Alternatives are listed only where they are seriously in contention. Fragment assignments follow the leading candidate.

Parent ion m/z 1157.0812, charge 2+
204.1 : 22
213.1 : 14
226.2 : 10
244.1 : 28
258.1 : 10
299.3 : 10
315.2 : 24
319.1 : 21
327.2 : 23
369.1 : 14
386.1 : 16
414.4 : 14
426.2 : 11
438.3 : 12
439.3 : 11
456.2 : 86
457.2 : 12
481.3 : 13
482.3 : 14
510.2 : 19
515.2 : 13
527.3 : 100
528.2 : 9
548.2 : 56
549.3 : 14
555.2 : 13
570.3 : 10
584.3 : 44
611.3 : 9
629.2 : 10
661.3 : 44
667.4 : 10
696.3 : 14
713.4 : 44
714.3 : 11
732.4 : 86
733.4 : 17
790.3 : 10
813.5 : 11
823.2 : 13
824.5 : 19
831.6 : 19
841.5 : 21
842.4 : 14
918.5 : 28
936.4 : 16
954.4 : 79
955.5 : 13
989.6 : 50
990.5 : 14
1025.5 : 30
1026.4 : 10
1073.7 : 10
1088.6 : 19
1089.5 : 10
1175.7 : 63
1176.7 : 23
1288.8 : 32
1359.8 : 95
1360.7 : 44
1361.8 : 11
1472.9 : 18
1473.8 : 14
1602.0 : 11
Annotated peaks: 204.1 -> y2, 319.1 -> y3, 548.2 -> y5, 661.3 -> y6, 732.4 -> y7, 831.6 -> y8, 918.5 -> y9, 989.6 -> y10, 1088.6 -> y11, 1175.7 -> y12, 1288.8 -> y13, 1359.8 -> y14, 1472.9 -> y15, 213.1 -> b2, 327.2 -> b3, 456.2 -> b4, 527.3 -> b5, 584.3 -> b6, 713.4 -> b7, 841.5 -> b8, 954.4 -> b9, 1025.5 -> b10, 438.3 -> b4-18, 510.2 -> b5-17, 696.3 -> b7-17, 824.5 -> b8-17, 936.4 -> b9-18, 299.3 -> a3, 813.5 -> a8 or y8-18, 457.2 -> b4 isotope, 528.2 -> b5 isotope, 549.3 -> y5 isotope, 714.3 -> b7 isotope, 733.4 -> y7 isotope, 842.4 -> b8 isotope, 955.5 -> b9 isotope, 990.5 -> y10 isotope, 1026.4 -> b10 isotope, 1089.5 -> y11 isotope, 1176.7 -> y12 isotope, 1360.7 -> y14 isotope, 1473.8 -> y15 isotope
Likeliest peptide: (fo)-LANEAGEQIALSVASVALNDDGK (fairly high)
Mods: formylation on the N-terminus
Precursor mass error: -0.8 ppm
Intensity explained: 82%
Protein: SLH domain-containing protein (Ccel_3398, B8I1Q1)
Location: 800-822
Protein's organism: Ruminiclostridium cellulolyticum
Observed mass: 2312.148 Da
Residues the ladder does not order: L1-A2, N19-D20, G22-K23

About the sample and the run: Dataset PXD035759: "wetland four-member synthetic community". Sample details: organism: Ruminiclostridium cellulolyticum + Desulfovibrio vulgaris + Methanospirillum hungatei + Methanosaeta concilii; strain: H10 + Hildenborough + JF-1 + GP6; material: cells (quad-culture cell pellet); medium: modified VM medium with 10 g/L cellulose. The digesting enzyme was trypsin. Data were collected with HCD fragmentation on LTQ Orbitrap Elite. MS2 resolution: low (0.5 m/z tolerance).